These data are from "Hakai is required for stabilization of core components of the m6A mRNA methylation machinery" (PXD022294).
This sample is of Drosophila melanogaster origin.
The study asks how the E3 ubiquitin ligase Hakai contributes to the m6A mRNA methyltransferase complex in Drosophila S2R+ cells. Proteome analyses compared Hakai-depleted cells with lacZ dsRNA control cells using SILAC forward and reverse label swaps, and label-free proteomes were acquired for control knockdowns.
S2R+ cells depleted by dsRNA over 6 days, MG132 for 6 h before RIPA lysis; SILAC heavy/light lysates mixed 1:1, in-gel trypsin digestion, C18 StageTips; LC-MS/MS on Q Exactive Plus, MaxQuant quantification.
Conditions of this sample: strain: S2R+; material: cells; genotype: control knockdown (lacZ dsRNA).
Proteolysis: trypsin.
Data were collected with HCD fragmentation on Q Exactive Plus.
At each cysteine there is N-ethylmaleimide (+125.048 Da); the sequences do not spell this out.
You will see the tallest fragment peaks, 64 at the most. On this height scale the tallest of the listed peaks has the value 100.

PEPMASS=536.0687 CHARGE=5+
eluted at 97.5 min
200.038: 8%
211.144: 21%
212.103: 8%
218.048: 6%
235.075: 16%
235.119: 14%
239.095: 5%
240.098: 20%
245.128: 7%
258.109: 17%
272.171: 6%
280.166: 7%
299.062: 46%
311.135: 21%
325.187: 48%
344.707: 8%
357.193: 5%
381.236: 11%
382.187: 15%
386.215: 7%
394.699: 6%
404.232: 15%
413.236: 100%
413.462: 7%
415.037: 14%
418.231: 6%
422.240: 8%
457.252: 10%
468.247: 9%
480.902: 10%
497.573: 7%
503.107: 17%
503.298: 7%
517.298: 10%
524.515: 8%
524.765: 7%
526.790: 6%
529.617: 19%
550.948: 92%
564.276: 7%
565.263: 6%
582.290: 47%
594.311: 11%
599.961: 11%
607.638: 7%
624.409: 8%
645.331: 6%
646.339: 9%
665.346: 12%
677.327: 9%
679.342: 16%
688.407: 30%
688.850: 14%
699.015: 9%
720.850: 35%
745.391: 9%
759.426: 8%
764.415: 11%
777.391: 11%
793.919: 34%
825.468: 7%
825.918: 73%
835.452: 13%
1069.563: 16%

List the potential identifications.
* EQPLNPLSM(ox)PLSM(ox)HPHAVAHANPR (confidence 0.99)

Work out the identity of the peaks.
y2	272.17
y3	386.22
y4	457.25
y5	594.31
y6	665.35
y7	764.42
y8	835.45
y8^2	418.23
y10	1069.56
y10^3	357.19
y12^2	677.33
y13^2	720.85
y13^3	480.90
y14^2	777.39
y15^2	825.92
y15^3	550.95
y16^3	599.96
y19^3	699.02
b2	258.11
b4	468.25
b5	582.29
b6	679.34
y12-CH4SO^2	645.33
y13-CH4SO^2	688.85
y14-CH4SO^2	745.39
y15-CH4SO^2	793.92
b2-H2O	240.10
b5-H2O	564.28
b5-NH3	565.26
int(PL)	211.14
int(NP)	212.10
int(SM(ox))	235.08
int(HP)	235.12
int(PLN)	325.19
int(PLNP)	422.24

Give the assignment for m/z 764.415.
The annotation at m/z 764.415 is y7, which stands for the last 7 residues (VAHANPR), charge 1+.